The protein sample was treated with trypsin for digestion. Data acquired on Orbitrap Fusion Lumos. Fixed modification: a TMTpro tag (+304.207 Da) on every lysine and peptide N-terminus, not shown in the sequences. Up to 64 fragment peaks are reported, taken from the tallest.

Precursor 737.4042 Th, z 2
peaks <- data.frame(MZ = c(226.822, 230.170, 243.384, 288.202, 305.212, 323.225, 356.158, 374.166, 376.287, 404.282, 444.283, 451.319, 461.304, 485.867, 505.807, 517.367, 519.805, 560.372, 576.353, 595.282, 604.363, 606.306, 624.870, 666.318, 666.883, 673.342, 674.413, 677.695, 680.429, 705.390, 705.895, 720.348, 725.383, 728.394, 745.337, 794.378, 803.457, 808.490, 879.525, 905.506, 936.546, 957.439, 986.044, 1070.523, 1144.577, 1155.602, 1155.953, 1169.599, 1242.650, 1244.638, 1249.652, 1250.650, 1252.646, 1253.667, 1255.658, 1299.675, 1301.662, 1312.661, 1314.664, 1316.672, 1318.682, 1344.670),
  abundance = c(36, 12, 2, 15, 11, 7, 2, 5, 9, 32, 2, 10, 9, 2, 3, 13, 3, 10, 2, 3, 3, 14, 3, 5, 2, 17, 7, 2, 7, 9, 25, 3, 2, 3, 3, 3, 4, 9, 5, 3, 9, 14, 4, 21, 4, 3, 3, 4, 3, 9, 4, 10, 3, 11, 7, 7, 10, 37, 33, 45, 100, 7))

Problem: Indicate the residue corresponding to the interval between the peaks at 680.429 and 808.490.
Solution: They sit 128.061 apart, and that matches glutamine (Q) (residue mass 128.059).

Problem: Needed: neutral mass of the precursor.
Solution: 1472.794 Da, from (m/z − 1.00728) × 2.

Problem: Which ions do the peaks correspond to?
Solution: intact tag (305.212); y3-NH3 (374.166); a1 (376.287); b1 (404.282); b2 (517.367); y5 (595.282); y6 (666.318); b3 (680.429); p-H2O++ (728.394); y7 (794.378); b4 (808.490); b5 (879.525); b6 (936.546); y8 (957.439); y9 (1070.523)

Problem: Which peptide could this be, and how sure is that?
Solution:
1) VIYQAGFTDR: 0.99

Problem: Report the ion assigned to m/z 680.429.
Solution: That peak, m/z 680.429, is b3: the first 3 residues (VIY), charge 1+.

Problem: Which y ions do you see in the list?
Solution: y5, y6, y7, y8 and y9.